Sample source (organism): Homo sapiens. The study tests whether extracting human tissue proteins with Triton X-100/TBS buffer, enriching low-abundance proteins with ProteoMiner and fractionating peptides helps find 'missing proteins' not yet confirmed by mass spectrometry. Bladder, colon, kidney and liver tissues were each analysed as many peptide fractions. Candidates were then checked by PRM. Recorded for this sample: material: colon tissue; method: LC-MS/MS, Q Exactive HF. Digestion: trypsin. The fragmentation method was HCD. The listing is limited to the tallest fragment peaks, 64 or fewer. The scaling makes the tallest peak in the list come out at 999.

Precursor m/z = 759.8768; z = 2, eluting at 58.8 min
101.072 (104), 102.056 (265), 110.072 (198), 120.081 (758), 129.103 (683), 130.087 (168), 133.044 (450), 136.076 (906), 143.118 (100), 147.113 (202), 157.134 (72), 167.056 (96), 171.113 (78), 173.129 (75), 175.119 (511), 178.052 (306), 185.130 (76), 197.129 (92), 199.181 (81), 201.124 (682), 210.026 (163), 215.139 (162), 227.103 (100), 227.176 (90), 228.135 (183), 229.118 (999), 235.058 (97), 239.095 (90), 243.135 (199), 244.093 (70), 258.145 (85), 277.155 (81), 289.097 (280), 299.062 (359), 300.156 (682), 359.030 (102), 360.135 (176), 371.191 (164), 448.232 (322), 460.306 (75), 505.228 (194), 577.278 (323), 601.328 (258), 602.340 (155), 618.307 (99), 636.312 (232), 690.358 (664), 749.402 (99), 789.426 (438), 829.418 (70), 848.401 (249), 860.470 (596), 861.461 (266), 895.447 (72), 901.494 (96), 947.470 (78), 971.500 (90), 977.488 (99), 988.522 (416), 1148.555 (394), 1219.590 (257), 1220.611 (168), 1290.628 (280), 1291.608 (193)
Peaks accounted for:
m/z 175.119: y1+
m/z 448.232: y3+
m/z 577.278: y4+
m/z 690.358: y5+
m/z 789.426: y6+
m/z 860.470: y7+
m/z 988.522: y8+
m/z 1148.555: y9+
m/z 1219.590: y10+
m/z 1290.628: y11+
m/z 229.118: b2+
m/z 300.156: b3+
m/z 371.191: b4+
m/z 971.500: y8-NH3+
m/z 201.124: a2+
m/z 143.118: internal AV-CO
m/z 171.113: internal AV
m/z 215.139: internal LE-CO
m/z 243.135: internal LE
m/z 289.097: internal C[Carbamidomethyl]Q
m/z 360.135: internal AC[Carbamidomethyl]Q
m/z 101.072: imm. Q
m/z 102.056: imm. E
m/z 133.044: imm. C(cam)
Plausible peptides:
1) VEAAC[Carbamidomethyl]QAVLELC[Carbamidomethyl]R	99%
Mods: carbamidomethylation on C5 and carbamidomethylation on C12 | Cleavages seen: 10 of 12 | Neutral mass: 1517.739 Da | Order taken from the database: V1-E2, L11-C12